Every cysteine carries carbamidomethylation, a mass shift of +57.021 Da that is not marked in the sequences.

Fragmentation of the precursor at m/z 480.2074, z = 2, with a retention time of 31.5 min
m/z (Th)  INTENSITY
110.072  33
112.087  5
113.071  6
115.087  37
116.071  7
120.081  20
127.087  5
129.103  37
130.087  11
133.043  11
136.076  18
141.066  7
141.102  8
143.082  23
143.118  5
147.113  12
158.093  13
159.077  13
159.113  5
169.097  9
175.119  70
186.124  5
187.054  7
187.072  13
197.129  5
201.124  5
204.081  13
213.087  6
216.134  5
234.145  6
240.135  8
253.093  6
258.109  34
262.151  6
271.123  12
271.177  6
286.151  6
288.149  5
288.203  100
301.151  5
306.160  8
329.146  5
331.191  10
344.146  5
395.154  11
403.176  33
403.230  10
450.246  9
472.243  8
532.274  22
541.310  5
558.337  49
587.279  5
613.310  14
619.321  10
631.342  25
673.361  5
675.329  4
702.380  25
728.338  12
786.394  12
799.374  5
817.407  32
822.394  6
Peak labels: 175.119: y1, 450.246: y3, 613.310: y4, 728.338: y5, 799.374: y6, 158.093: y1-NH3, 286.151: y2-NH3, 133.043: a1, 204.081: a2, 112.087: R-NH3 immonium, 120.081: F immonium, 136.076: Y immonium
Hits:
#1 CADYFQR | 0.99
Matched intensity: 21%; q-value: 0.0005; Protein match: Dynein axonemal heavy chain 5 (Dnah5, Q8VHE6); Observed mass: 958.400 Da; Residues the ladder does not order: F5-Q6
Likely also present: AADAVEDLR (2+), giving 143.082: b2, 258.109: b3, 288.203: y2, 329.146: b4, 403.230: y3, 532.274: y4, 631.342: y5, 702.380: y6, 817.407: y7

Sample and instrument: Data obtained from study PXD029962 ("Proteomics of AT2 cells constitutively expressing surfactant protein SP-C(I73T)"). The biological material was derived from Mus musculus. Conditions of this sample: strain: C57BL/6J; material: isolated lung alveolar type 2 cells; genotype: Sftpc I73T knock-in (I73T/CreERT). The digest was prepared with trypsin. Instrument: Q Exactive HF (fragmentation by HCD).